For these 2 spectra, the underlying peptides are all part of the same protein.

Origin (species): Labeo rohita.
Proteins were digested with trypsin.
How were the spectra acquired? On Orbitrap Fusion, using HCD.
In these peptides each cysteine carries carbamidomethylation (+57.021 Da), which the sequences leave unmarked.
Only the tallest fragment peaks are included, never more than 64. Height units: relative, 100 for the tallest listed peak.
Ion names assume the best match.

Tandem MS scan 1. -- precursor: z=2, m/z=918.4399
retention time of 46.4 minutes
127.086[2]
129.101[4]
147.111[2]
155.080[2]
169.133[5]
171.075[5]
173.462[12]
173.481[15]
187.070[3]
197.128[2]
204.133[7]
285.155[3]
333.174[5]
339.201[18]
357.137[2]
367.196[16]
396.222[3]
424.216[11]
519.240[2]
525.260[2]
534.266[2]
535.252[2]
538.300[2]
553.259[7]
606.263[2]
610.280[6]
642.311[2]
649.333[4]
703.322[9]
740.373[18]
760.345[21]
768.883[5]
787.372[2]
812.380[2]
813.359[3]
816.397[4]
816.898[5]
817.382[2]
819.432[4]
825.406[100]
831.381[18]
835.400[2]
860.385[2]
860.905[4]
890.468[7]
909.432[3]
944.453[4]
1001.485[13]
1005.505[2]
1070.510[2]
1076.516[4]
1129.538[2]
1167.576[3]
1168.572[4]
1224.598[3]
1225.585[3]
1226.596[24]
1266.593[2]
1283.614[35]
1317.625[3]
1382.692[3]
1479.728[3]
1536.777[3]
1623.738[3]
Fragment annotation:
127.086: int(GP-CO)
129.101: y1-H2O
147.111: y1
155.080: int(GP)
169.133: int(PV-CO)
171.075: int(P(ox)G)
187.070: b2
197.128: int(PV)
204.133: y2
333.174: y3
339.201: int(LAGP)
357.137: b4
367.196: int(P(ox)GPV)
396.222: int(PQGL)
424.216: int(P(ox)GPVG)
519.240: y5
525.260: a6
535.252: b6-H2O
553.259: b6
606.263: y6
610.280: b7
642.311: y14++
703.322: y7
740.373: y16++
760.345: y8
768.883: y17++
813.359: y9-H2O
816.397: y18-H2O++
816.898: y18-NH3++
817.382: b9-H2O
825.406: y18++
831.381: y9
835.400: b9
909.432: parent-H2O++
944.453: y10
1001.485: y11
1005.505: b11
1129.538: y12
1226.596: y13
1266.593: y14-NH3
1283.614: y14
1317.625: b15
1382.692: y15
1479.728: y16
Best candidate: GEP(ox)GPVGPQGLAGPSGEEGK
Confidence: 90%

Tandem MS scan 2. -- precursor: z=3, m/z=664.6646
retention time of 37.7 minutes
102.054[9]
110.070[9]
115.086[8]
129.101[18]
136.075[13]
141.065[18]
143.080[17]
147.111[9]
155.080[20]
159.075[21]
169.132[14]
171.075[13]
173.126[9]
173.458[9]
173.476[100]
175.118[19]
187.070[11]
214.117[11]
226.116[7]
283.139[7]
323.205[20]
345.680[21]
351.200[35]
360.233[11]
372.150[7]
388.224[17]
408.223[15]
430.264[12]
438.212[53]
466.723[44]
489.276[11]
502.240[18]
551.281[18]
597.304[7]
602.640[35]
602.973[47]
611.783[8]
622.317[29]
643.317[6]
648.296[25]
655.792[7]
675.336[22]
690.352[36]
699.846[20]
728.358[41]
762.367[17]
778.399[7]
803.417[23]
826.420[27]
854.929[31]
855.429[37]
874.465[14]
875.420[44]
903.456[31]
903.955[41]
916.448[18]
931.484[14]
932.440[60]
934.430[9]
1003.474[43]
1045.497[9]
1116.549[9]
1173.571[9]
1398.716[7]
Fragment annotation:
102.054: imm(E)
143.080: int(GP(ox)-CO)
155.080: int(PG)
159.075: a2
171.075: int(GP(ox))
175.118: y1
187.070: b2
226.116: int(PQ)
283.139: int(GPQ)
351.200: int(PGPV)
360.233: y3
408.223: int(PGPVG)
438.212: y8++
466.723: y9++
489.276: y4
502.240: y10++
602.640: y19+++
602.973: y19+++ M+1
675.336: y6
699.846: y14++
728.358: y15++
762.367: y7
826.420: y17++
854.929: y18++
855.429: y18++ M+1
875.420: y8
903.456: y19++
903.955: y19++ M+1
932.440: y9
1003.474: y10
1116.549: y11
1173.571: y12
Best candidate: GEPGPVGPQGLAGP(ox)SGEEGKR
Confidence: 90%

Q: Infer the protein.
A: Collagen alpha-1(I) chain (H4Q32_017025, A0ABQ8M7K3).

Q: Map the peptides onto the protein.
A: GEPGPVGPQGLAGPSGEEGK (430-449), GEPGPVGPQGLAGPSGEEGKR (430-450).

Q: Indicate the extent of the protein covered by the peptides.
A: 1% (21 of 1468 residues).